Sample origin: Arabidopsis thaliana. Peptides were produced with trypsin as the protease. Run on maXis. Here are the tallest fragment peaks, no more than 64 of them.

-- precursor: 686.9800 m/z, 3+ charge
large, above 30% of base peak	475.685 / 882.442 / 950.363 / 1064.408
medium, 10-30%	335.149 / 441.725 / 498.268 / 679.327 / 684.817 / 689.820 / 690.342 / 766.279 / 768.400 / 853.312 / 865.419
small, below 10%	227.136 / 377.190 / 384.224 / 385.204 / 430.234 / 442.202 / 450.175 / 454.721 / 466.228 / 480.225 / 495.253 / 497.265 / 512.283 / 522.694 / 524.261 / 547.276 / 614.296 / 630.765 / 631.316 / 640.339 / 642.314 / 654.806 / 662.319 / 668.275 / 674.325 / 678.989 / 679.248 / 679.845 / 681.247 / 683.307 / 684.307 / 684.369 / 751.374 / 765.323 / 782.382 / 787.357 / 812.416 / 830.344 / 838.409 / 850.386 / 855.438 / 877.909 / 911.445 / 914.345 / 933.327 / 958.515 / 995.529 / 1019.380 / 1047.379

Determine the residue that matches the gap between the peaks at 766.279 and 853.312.
Taking the difference yields 87.033, in agreement with serine (S), residue mass 87.032.

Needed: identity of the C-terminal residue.
Arginine (R)

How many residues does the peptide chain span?
The peptide is 18 residues long.

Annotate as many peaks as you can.
y2 +C(+57.02)R (335.149) | y3 +D (450.175) | y5 +ND (679.248) | y6 +S (766.279) | y7 +S (853.312) | y8 +P (950.363) | y8 2+ (475.685) | y9 +N (1064.408) | b4 (384.224) | b5 +Q (512.283) | b6 +Q (640.339) | b7 +Q (768.400) | b8 +N (882.442) | b9 +I (995.529) | y9-NH3 (1047.379) | y13-H2O 2+ (765.323) | b5-NH3 (495.253) | b7-NH3 (751.374) | b8-NH3 (865.419) | int GQQQ (442.202)

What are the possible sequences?
1) VVGQQQQNINPSSNDDC(+57.02)R: confident

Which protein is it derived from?
Protein SUPPRESSOR OF GENE SILENCING 3 (SGS3, Q9LDX1), residues 537 to 554 (not unique: other genes encoding it, 2).